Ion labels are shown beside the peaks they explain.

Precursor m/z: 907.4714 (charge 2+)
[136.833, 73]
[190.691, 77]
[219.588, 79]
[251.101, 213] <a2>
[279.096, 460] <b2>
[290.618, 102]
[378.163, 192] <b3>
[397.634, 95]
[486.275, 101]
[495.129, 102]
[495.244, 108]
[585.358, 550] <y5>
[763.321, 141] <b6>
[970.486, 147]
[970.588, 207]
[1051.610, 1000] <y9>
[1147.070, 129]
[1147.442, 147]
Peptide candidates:
1. DYVEQQPLQQPIDLK (prob. 0.90)
Mods: none | Formula: C81H128N20O27 | Error: +1.4 ppm | Backbone bonds with an ion: 4 of 14 | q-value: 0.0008 | Species: Spironucleus salmonicida | Measured neutral mass: 1812.928 Da

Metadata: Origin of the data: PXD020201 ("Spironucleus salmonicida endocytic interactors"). Sample origin: Spironucleus salmonicida. Peptides were generated by digestion with trypsin. Run on Orbitrap Fusion Lumos.